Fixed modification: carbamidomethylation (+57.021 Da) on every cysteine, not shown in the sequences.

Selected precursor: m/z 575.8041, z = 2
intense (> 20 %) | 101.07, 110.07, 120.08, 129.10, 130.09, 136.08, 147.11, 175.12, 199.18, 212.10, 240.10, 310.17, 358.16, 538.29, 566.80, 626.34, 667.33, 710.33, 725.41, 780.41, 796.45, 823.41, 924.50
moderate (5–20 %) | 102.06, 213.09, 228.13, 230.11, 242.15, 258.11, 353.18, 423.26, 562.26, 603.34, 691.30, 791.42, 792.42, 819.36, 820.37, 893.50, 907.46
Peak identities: {"a1": 101.07, "imm. E": 102.06, "y1-H2O": 129.10, "y1-NH3": 130.09, "imm. Y": 136.08, "y1": 147.11, "a2": 230.11, "b2-H2O": 240.10, "b2": 258.11, "y2": 310.17, "b3-H2O": 353.18, "internal IED": 358.16, "y3": 423.26, "y4": 538.29, "prec-H2O^2": 566.80, "y5": 667.33, "b6-H2O": 710.33, "y6": 780.41, "b7-H2O": 823.41, "y7": 893.50}
Peptide: QELIEDLYK [very high, 99%]
Mods: none
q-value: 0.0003
Source protein: Uncharacterized protein (SHCRBa_119_B13_F_130, A0A059Q0M7)
Precursor neutral mass: 1149.594 Da
Order taken from the database: Q1-E2

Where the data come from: The peptides come from proteins digested with trypsin. Data acquired on Q Exactive.